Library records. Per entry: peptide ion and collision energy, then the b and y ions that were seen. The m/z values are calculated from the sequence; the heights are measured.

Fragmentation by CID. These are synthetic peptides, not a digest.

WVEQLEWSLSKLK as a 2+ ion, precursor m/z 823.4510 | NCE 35
260.197 | 7 (y2)
286.155 | 12 (b2)
338.224 | 7 (y6^2)
388.292 | 9 (y3)
415.198 | 26 (b3)
431.263 | 7 (y7^2)
475.324 | 23 (y4)
495.785 | 9 (y8^2)
543.256 | 12 (b4)
552.327 | 9 (y9^2)
588.408 | 12 (y5)
616.356 | 14 (y10^2)
656.340 | 21 (b5)
675.440 | 40 (y6)
680.877 | 51 (y11^2)
693.856 | 7 (b11^2)
730.411 | 100 (y12^2)
750.398 | 40 (b12^2)
785.383 | 35 (b6)
861.519 | 47 (y7)
971.462 | 14 (b7)
990.562 | 74 (y8)
1058.494 | 2 (b8)
1103.646 | 40 (y9)
1171.578 | 7 (b9)
1231.704 | 26 (y10)
1258.610 | 5 (b10)
1360.747 | 40 (y11)
1386.705 | 5 (b11)
1499.789 | 16 (b12)

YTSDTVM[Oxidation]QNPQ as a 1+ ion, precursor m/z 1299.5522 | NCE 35
486.231 | 3 (y4)
633.266 | 17 (y5)
667.293 | 4 (b6)
732.334 | 5 (y6)
814.329 | 4 (b7)
833.382 | 3 (y7)
942.387 | 22 (b8)
948.409 | 2 (y8)
1035.441 | 6 (y9)
1056.430 | 100 (b9)
1136.489 | 2 (y10)
1153.483 | 6 (b10)

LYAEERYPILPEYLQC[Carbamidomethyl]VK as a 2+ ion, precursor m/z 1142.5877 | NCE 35
406.212 | 6 (y3)
534.270 | 5 (y4)
606.277 | 2 (b5)
631.844 | 8 (y10^2)
647.354 | 7 (y5)
737.882 | 1 (b12^2)
761.902 | 1 (y12^2)
762.378 | 19 (b6)
810.418 | 18 (y6)
819.414 | 3 (b13^2)
839.953 | 5 (y13^2)
925.441 | 23 (b7)
939.460 | 4 (y7)
1004.514 | 15 (y16^2)
1020.001 | 6 (b16^2)
1022.494 | 4 (b8)
1036.513 | 79 (y8)
1069.535 | 6 (b17^2)
1086.046 | 2 (y17^2)
1135.578 | 19 (b9)
1149.597 | 7 (y9)
1248.662 | 100 (b10)
1262.681 | 1 (y10)
1345.715 | 1 (b11)
1359.734 | 17 (y11)
1474.758 | 13 (b12)
1522.797 | 6 (y12)
1637.821 | 6 (b13)
1750.905 | 8 (b14)
1878.964 | 5 (b15)

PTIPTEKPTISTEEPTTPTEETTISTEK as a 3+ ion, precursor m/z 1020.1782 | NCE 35
312.192 | 2 (b3)
377.203 | 2 (y3)
464.235 | 14 (y4)
577.319 | 3 (y5)
618.304 | 9 (y11^2)
639.335 | 7 (b6)
668.828 | 6 (y12^2)
678.367 | 5 (y6)
698.372 | 4 (b13^2)
762.893 | 34 (b14^2)
767.878 | 100 (y14^2)
779.415 | 5 (y7)
811.420 | 6 (b15^2)
832.399 | 8 (y15^2)
861.943 | 7 (b16^2)
864.483 | 1 (b8)
896.920 | 2 (y16^2)
908.457 | 7 (y8)
912.467 | 25 (b17^2)
947.444 | 3 (y17^2)
960.994 | 1 (b18^2)
965.530 | 2 (b9)
990.960 | 2 (y18^2)
1037.500 | 4 (y9)
1076.039 | 2 (b20^2)
1078.614 | 9 (b10)
1138.547 | 4 (y10)
1140.560 | 3 (b21^2)
1146.552 | 6 (y21^2)
1165.646 | 4 (b11)
1191.084 | 2 (b22^2)
1210.600 | 3 (y22^2)
1235.600 | 93 (y11)
1241.608 | 2 (b23^2)
1266.694 | 3 (b12)
1298.150 | 9 (b24^2)
1325.645 | 2 (y24^2)
1336.648 | 12 (y12)
1341.666 | 2 (b25^2)
1374.172 | 53 (y25^2)
1395.737 | 10 (b13)
1430.714 | 3 (y26^2)
1437.696 | 5 (y13)
1456.711 | 1 (b27^2)
1481.237 | 1 (y27^2)
1524.779 | 39 (b14)
1534.748 | 40 (y14)
1663.791 | 4 (y15)
1792.833 | 1 (y16)
1823.927 | 2 (b17)

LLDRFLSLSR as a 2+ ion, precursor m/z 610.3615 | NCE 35
175.119 | 3 (y1)
227.175 | 4 (b2)
262.151 | 3 (y2)
342.202 | 2 (b3)
375.235 | 4 (y3)
439.764 | 100 (y7^2)
462.267 | 16 (y4)
479.790 | 2 (b8^2)
497.277 | 8 (y8^2)
498.303 | 10 (b4)
553.819 | 4 (y9^2)
575.351 | 16 (y5)
645.372 | 3 (b5)
722.420 | 33 (y6)
758.456 | 12 (b6)
845.488 | 9 (b7)
958.572 | 15 (b8)
1045.604 | 16 (b9)

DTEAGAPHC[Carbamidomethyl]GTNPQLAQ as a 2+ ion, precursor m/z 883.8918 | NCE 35
331.198 | 2 (y3)
417.162 | 1 (b4)
474.183 | 1 (b5)
545.220 | 8 (b6)
556.309 | 26 (y5)
611.785 | 4 (y11^2)
647.304 | 2 (y12^2)
670.352 | 3 (y6)
675.815 | 5 (y13^2)
711.333 | 9 (y14^2)
718.797 | 5 (b14^2)
775.339 | 37 (b15^2)
775.854 | 16 (y15^2)
779.332 | 2 (b8)
810.857 | 100 (b16^2)
939.362 | 1 (b9)
988.452 | 2 (y9)
1097.432 | 5 (b11)
1211.475 | 42 (b12)
1222.563 | 34 (y11)
1293.600 | 3 (y12)
1350.622 | 6 (y13)
1436.586 | 9 (b14)
1549.670 | 14 (b15)
1550.702 | 5 (y15)
1620.707 | 5 (b16)

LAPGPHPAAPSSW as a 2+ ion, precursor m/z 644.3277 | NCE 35
292.129 | 2 (y2)
476.214 | 11 (y4)
542.283 | 4 (b12^2)
547.251 | 2 (y5)
552.267 | 100 (y11^2)
573.314 | 3 (b6)
587.786 | 3 (y12^2)
618.288 | 1 (y6)
715.341 | 4 (y7)
741.404 | 2 (b8)
812.441 | 12 (b9)
996.526 | 2 (b11)
1083.558 | 2 (b12)
1103.527 | 4 (y11)

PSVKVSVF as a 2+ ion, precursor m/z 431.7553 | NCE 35
166.086 | 81 (y1)
185.092 | 16 (b2)
256.166 | 6 (b5^2)
265.155 | 10 (y2)
284.160 | 8 (b3)
290.179 | 5 (y5^2)
299.682 | 5 (b6^2)
349.216 | 40 (b7^2)
352.187 | 5 (y3)
383.229 | 5 (y7^2)
412.255 | 15 (b4)
451.255 | 9 (y4)
511.324 | 17 (b5)
579.350 | 18 (y5)
598.356 | 15 (b6)
678.419 | 46 (y6)
697.424 | 100 (b7)
765.451 | 41 (y7)

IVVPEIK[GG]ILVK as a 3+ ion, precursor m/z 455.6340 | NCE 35
147.113 | 3 (y1)
213.160 | 22 (b2)
246.181 | 8 (y2)
312.228 | 8 (b3)
357.747 | 6 (y5^2)
359.265 | 5 (y3)
409.281 | 2 (b4)
414.289 | 6 (y6^2)
447.276 | 6 (b7^2)
472.349 | 7 (y4)
503.818 | 2 (b8^2)
527.337 | 34 (y8^2)
538.324 | 4 (b5)
560.360 | 9 (b9^2)
576.871 | 100 (y9^2)
609.895 | 3 (b10^2)
626.405 | 22 (y10^2)
651.408 | 5 (b6)
714.487 | 3 (y5)
1006.630 | 2 (b8)

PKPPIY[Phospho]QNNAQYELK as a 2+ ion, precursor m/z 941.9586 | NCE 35
552.303 | 1 (y4)
780.858 | 3 (y12^2)
812.364 | 2 (b13^2)
829.385 | 100 (y13^2)
868.906 | 2 (b14^2)
893.432 | 6 (y14^2)
1331.614 | 1 (b11)
1350.573 | 1 (y10)
1494.678 | 1 (b12)
1560.709 | 1 (y12)
1657.762 | 2 (y13)

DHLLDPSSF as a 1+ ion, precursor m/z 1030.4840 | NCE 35
366.177 | 29 (b3)
437.203 | 12 (y4)
479.261 | 19 (b4)
552.230 | 9 (y5)
594.288 | 100 (b5)
665.314 | 4 (y6)
691.341 | 4 (b6)
778.398 | 14 (y7)
865.405 | 20 (b8)
915.457 | 12 (y8)

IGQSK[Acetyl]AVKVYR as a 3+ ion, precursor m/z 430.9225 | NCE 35
171.113 | 4 (b2)
299.171 | 2 (b3)
368.229 | 7 (y6^2)
453.282 | 2 (y7^2)
496.798 | 21 (y8^2)
560.827 | 39 (y9^2)
589.338 | 100 (y10^2)